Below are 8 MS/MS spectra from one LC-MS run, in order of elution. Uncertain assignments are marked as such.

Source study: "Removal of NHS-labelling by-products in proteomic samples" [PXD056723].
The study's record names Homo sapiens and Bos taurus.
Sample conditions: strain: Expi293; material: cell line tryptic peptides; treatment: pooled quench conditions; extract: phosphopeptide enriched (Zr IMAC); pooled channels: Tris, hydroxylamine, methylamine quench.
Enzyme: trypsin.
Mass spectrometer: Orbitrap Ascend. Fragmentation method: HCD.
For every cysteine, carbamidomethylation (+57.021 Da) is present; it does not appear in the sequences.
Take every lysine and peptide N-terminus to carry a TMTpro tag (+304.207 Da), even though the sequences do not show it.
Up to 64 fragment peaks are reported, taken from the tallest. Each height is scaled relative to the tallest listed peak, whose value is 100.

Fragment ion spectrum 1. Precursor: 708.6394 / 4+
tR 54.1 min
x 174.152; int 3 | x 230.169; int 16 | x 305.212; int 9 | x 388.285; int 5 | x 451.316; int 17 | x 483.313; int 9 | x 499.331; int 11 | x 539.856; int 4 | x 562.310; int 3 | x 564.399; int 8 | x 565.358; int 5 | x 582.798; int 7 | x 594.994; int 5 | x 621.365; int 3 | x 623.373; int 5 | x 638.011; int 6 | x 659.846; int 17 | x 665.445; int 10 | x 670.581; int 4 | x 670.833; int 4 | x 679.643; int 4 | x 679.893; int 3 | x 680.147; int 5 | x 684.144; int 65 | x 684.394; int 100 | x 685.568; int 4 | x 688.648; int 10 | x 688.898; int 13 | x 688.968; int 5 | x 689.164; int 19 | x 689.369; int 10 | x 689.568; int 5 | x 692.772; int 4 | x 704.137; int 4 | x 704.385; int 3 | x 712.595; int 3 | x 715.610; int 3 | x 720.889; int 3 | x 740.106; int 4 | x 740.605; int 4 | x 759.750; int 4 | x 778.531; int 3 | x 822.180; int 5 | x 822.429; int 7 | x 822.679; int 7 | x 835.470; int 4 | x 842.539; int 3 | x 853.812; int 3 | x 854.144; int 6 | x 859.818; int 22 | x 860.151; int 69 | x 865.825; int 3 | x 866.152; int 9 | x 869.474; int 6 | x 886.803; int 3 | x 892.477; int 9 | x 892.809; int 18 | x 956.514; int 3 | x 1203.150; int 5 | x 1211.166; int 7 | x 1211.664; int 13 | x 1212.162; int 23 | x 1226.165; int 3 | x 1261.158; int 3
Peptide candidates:
* KVELSES[+79.9663]EEDKGGK (uncertain, 50%)
* KVELS[+79.9663]ESEEDKGGK (uncertain, 40%)
The fragments leave the site open.
Measured neutral mass: 2830.528 Da
Annotated peaks, assuming the first: {"whole tag": 305.212, "y1": 451.316, "b3²⁺": 483.313, "y4²⁺": 499.331, "b4²⁺": 539.856, "y3": 565.358, "y6²⁺": 621.365, "prec-H3PO4⁴⁺": 684.144, "prec-H3PO4⁴⁺ 13C": 684.394, "prec-H2O⁴⁺": 704.137, "prec-NH3⁴⁺": 704.385}

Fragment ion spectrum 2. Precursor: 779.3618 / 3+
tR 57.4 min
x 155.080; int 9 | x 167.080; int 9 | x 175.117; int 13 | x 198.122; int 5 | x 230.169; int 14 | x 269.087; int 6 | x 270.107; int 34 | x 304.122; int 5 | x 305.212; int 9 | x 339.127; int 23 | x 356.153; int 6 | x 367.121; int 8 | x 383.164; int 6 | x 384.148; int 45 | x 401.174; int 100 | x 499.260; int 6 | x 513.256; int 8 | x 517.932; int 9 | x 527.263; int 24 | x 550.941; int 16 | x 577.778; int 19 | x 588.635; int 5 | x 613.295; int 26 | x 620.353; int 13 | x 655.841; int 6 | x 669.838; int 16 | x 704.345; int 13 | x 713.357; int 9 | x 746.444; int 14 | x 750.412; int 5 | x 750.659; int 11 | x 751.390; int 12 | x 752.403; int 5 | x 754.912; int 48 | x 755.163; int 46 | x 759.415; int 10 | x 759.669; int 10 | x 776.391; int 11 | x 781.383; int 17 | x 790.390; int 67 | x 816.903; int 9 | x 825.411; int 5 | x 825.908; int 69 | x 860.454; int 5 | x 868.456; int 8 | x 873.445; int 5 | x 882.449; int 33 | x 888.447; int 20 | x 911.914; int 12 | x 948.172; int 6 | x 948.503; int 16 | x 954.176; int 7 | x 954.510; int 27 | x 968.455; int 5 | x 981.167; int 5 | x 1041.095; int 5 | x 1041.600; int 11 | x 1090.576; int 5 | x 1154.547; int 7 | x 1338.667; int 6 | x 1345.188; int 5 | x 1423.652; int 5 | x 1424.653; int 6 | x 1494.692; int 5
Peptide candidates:
* HM[+15.9949]DAHRSGSYRPNNMSR (uncertain, 40%)
* ANSLVMQPIS[+79.9663]QS[+79.9663]QAEIR (outside chance, 10%)
Measured neutral mass: 2335.064 Da
Annotated peaks, assuming the first: {"b3": 704.345, "y13²⁺": 781.383, "y14²⁺": 816.903}

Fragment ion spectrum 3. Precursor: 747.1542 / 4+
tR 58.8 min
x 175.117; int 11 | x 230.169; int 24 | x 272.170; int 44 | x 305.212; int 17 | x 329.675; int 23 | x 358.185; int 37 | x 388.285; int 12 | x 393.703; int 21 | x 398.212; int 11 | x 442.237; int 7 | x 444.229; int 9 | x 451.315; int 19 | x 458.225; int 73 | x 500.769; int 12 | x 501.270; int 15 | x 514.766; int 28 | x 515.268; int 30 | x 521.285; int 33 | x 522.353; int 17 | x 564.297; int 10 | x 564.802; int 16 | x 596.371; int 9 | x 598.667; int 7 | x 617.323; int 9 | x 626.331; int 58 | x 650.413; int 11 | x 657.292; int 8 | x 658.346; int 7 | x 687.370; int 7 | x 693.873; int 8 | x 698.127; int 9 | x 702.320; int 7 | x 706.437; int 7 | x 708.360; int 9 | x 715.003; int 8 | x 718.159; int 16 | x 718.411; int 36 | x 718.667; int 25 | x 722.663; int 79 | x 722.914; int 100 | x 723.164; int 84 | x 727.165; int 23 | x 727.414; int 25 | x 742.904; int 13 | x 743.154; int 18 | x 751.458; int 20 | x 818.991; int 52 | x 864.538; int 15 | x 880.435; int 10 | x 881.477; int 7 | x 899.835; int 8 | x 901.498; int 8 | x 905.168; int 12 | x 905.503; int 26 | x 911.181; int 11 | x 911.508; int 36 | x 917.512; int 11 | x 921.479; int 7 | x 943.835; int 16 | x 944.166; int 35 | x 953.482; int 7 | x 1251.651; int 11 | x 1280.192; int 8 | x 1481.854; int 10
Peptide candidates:
* RYPSSISSS[+79.9663]PQKDLTQAK (uncertain, 60%)
* RYPSS[+79.9663]ISSSPQKDLTQAK (outside chance, 10%)
* RYPSSIS[+79.9663]SSPQKDLTQAK (outside chance, 5%)
* RYPS[+79.9663]SISSSPQKDLTQAK (outside chance, 5%)
The fragments leave the site open.
Measured neutral mass: 2984.588 Da
Annotated peaks, assuming the first: {"whole tag": 305.212, "y1": 451.315, "internal DLTQ": 458.225, "y2": 522.353, "b9-H3PO4²⁺": 626.331, "y3": 650.413, "y7²⁺": 706.437, "prec-H3PO4⁴⁺": 722.663, "prec-H3PO4⁴⁺ 13C": 722.914, "prec-H3PO4⁴⁺ 13C2": 723.164, "prec-NH3⁴⁺": 742.904, "prec-NH3⁴⁺ 13C": 743.154, "y4": 751.458, "y9²⁺": 818.991, "y5": 864.538, "b9-H3PO4": 1251.651}

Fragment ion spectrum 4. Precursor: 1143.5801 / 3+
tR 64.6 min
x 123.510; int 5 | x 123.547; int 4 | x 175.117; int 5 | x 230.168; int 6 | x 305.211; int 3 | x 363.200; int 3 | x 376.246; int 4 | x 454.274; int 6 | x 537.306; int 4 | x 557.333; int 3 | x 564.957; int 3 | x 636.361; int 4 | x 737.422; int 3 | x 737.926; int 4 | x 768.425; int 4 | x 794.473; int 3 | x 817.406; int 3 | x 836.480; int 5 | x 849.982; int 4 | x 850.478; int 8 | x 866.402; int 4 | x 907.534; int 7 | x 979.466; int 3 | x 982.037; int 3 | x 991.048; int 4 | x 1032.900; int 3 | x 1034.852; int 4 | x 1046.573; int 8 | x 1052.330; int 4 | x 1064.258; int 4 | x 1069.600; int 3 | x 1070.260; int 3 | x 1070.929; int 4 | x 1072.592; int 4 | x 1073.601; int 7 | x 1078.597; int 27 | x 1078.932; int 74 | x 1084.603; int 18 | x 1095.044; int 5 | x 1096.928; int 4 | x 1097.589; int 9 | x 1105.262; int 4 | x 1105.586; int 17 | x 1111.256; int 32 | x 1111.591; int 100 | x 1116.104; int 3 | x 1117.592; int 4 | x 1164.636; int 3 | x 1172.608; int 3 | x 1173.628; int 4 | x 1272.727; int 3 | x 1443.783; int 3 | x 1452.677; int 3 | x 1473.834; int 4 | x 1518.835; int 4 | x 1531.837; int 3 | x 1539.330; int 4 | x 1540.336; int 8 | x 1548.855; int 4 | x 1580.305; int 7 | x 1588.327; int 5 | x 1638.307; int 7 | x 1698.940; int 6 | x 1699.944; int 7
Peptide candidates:
* AATAARPPAPPPAPQPPS[+79.9663]PTPS[+79.9663]PPRPTLAR (favoured, 75%)
* AATAARPPAPPPAPQPPSPT[+79.9663]PS[+79.9663]PPRPTLAR (outside chance, 10%)
The fragments leave the site open.
Measured neutral mass: 3427.718 Da
Annotated peaks, assuming the first: {"y1": 175.117, "whole tag": 305.211, "b1": 376.246, "y8²⁺": 454.274, "y10-H3PO4²⁺": 537.306, "y5": 557.333, "y12-H3PO4²⁺": 636.361, "b13²⁺": 737.422, "b13²⁺ 13C": 737.926, "b15²⁺": 849.982, "y8": 907.534, "y10-H3PO4": 1073.601, "b13": 1473.834, "b15": 1698.940, "b15 13C": 1699.944}

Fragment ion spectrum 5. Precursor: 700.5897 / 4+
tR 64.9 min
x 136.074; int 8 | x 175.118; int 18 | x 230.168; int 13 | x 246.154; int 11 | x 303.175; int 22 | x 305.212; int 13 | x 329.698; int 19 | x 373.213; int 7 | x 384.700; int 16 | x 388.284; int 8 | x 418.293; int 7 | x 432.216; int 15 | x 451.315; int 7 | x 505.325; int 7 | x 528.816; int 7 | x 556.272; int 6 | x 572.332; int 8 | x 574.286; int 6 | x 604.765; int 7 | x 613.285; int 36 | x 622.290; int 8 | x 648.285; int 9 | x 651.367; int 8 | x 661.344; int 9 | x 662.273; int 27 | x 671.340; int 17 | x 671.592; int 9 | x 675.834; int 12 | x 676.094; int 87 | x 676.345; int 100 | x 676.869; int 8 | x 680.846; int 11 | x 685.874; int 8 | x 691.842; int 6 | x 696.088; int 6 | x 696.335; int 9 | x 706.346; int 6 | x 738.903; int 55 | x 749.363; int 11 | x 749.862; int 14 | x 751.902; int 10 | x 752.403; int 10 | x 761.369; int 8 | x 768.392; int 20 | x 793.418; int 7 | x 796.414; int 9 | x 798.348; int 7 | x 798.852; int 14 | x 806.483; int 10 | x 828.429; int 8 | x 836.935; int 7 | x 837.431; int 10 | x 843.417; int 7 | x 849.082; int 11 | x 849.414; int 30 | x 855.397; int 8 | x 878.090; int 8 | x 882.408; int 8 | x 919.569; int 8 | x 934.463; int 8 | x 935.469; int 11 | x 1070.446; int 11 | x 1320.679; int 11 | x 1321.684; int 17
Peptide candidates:
* RQS[+79.9663]SSYDDPWKITDEQR (probable, 95%)
* RQSS[+79.9663]SYDDPWKITDEQR (outside chance, 5%)
The fragments leave the site open.
Cleavages seen: 8 of 16
Measured neutral mass: 2798.330 Da
Order not fixed by the main ion series: R1-S5, Y6-D7, P9-K11, T13-D14
Annotated peaks, assuming the first: {"imm Y": 136.074, "y1": 175.118, "y2": 303.175, "whole tag": 305.212, "b3-H3PO4²⁺": 329.698, "b4-H3PO4²⁺": 373.213, "y3": 432.216, "b2-NH3": 572.332, "b7²⁺": 604.765, "b8-H3PO4²⁺": 613.285, "y5": 648.285, "b8²⁺": 662.273, "prec-H3PO4⁴⁺": 676.094, "prec-H3PO4⁴⁺ 13C": 676.345, "prec-H2O⁴⁺": 696.088, "prec-NH3⁴⁺": 696.335, "y9²⁺": 738.903, "y6": 761.369, "y10²⁺": 796.414, "y12²⁺": 935.469}

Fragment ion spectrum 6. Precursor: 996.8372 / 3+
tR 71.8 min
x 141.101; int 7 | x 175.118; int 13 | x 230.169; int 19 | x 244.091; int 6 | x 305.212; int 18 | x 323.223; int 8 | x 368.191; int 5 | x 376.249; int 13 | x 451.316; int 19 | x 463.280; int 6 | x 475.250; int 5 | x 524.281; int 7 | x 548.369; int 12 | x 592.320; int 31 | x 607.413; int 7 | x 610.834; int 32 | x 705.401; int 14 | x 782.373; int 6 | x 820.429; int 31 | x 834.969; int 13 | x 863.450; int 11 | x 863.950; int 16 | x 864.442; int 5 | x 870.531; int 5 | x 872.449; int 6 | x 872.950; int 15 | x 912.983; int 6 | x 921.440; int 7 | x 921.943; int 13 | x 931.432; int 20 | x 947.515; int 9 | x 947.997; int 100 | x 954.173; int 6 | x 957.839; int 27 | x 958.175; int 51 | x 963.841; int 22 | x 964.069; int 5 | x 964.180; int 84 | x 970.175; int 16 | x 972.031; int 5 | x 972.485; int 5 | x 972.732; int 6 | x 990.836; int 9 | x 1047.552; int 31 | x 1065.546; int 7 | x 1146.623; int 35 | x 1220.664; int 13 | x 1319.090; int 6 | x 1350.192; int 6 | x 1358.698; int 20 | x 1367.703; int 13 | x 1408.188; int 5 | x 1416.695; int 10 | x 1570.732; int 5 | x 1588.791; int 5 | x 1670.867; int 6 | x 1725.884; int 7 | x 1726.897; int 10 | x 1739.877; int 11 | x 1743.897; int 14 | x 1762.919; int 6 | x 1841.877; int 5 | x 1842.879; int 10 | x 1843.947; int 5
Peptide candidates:
* ASEIDQVVPAAQS[+79.9663]SPINCEKR isolated at M+1 (probable, 90%)
Cleavages seen: 10 of 20
Measured neutral mass: 2987.490 Da (M+1 peak)
Order not fixed by the main ion series: Q6-V7, P9-S14, P15-E19
Annotated peaks: {"y1": 175.118, "whole tag": 305.212, "internal PAAQ": 368.191, "b1": 376.249, "b2": 463.280, "b3": 592.320, "y2": 607.413, "y7²⁺": 610.834, "b4": 705.401, "b5": 820.429, "y13-H3PO4²⁺": 872.449, "y13-H3PO4²⁺ 13C": 872.950, "y13²⁺": 921.440, "y13²⁺ 13C": 921.943, "prec-H3PO4³⁺": 963.841, "prec-H3PO4³⁺ 13C": 964.180, "b7": 1047.552, "b8": 1146.623, "y7": 1220.664, "y13-H3PO4": 1743.897, "y13": 1841.877, "y13 13C": 1842.879}

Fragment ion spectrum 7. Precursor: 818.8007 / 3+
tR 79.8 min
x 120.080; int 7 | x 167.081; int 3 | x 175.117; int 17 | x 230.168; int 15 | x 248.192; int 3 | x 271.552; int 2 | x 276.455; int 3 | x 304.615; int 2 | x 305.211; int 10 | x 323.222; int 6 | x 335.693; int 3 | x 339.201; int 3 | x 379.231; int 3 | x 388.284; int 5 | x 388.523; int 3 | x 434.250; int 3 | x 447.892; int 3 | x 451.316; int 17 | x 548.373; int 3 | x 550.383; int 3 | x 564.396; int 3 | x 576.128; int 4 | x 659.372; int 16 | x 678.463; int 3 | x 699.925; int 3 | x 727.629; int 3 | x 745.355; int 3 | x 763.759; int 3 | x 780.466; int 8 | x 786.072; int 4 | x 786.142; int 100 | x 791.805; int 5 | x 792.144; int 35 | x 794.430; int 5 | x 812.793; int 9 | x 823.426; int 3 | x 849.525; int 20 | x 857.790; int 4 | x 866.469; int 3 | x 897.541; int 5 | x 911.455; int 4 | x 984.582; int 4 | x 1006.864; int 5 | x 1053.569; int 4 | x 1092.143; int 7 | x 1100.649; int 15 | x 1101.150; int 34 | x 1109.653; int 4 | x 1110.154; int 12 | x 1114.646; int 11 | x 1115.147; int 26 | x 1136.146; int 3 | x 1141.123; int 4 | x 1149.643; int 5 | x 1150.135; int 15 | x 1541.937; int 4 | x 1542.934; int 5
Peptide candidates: none found
Measured neutral mass: 2453.380 Da

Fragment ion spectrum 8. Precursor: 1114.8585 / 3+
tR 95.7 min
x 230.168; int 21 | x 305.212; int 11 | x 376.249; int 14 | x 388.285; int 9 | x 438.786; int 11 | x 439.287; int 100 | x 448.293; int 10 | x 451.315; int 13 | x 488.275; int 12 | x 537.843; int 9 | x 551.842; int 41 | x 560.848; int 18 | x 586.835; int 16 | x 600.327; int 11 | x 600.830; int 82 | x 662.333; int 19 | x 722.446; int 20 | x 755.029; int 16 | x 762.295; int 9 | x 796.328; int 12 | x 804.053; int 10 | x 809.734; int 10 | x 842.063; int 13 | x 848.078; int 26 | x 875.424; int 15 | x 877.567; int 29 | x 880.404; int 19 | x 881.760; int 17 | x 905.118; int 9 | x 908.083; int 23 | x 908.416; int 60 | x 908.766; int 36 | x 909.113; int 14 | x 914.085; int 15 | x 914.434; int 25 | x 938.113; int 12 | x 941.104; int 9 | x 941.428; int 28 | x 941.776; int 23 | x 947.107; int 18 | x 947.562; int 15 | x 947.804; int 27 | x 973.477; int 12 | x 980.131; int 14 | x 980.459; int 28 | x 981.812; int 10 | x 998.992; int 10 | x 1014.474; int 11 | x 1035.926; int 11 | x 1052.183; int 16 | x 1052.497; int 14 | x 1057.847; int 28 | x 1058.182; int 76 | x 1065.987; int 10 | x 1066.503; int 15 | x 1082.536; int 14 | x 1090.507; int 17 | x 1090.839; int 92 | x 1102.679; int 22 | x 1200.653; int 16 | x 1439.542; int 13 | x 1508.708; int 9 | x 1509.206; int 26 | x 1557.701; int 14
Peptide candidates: no confident match
Measured neutral mass: 3341.554 Da